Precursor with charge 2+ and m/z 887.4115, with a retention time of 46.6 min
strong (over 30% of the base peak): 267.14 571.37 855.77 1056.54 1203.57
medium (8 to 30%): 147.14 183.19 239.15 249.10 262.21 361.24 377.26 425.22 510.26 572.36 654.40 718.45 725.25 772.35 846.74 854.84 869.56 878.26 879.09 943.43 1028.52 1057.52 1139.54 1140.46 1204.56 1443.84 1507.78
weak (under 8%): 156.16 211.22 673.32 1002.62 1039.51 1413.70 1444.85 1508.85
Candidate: HEQDM(diox)VNGIM(ox)PIVDK
ID confidence: 0.90
Modifications: dioxidation on M5 and oxidation on M10 | Molecular formula: C73H120N20O27S2 | Theoretical neutral mass: 1772.8073 Da | Error: +0.6 ppm | Explained intensity: 60% | Bond coverage: 10 of 14 | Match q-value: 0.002 | Order not fixed by the main ion series: H1-E2, Q3-D4, N7-G8, P11-I12
Assignments: y5 571.37 | b10 1203.57 | b2 267.14 | b9 1056.54 | y2 262.21 | y3 361.24 | b10 iso1 1204.56 | b8 943.43 | b9 iso1 1057.52 | b6 772.35 | y13 1507.78 | y5 iso1 572.36 | b3-H2O 377.26 | y1 147.14 | p-H2O++ 878.26 | b2-H2O 249.10 | y6 718.45 | b4 510.26 | a2 239.15 | a9 1028.52 | b12 1413.70 | y9 1002.62 | b5 673.32 | y13 iso1 1508.85 | b9-NH3 1039.51

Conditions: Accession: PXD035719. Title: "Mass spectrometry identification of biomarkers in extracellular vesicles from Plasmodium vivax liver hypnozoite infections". Sample conditions: material: plasma extracellular vesicles. Digestion: trypsin. Data were collected with HCD fragmentation on Orbitrap Fusion Lumos. MS2 resolution: low (0.5 m/z tolerance).